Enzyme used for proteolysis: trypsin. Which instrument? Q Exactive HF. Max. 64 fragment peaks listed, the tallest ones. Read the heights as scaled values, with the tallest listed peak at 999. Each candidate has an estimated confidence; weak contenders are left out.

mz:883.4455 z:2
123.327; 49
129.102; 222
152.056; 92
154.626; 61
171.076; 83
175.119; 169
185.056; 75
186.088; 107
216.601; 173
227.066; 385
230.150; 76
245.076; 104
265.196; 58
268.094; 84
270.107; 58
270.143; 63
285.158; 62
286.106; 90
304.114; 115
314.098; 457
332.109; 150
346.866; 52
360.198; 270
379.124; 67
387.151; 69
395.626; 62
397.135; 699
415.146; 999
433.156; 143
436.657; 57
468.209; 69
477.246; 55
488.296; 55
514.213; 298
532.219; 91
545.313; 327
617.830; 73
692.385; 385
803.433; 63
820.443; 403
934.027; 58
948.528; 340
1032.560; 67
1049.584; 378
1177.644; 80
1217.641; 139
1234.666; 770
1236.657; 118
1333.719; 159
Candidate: (ac)-SDSTVGQTKQFGKGQR
Probability: 0.99
Also possible: n/a
Mods: acetylation on the N-terminus
Monoisotopic mass: 1764.8755 Da
Precursor mass error: +0.6 ppm
Share of listed intensity explained: 73%
Bonds covered: 13 of 15
Precursor neutral mass: 1764.876 Da
Order not shown by the fragments: S1-D2, G14-Q15
Peaks accounted for:
ion	m/z
y1	175.119
internal-GQ	186.088
b2-H2O	227.066
internal-TK	230.150
b2	245.076
internal-VGQ	285.158
a3	304.114
b3-H2O	314.098
b3	332.109
y3	360.198
b4-H2O	415.146
b4	433.156
y4	488.296
b5-H2O	514.213
b5	532.219
y5	545.313
y11^2	617.830
y6	692.385
y7	820.443
y8	948.528
y9-NH3	1032.560
y9	1049.584
y10	1177.644
y11-NH3	1217.641
y11	1234.666
y12	1333.719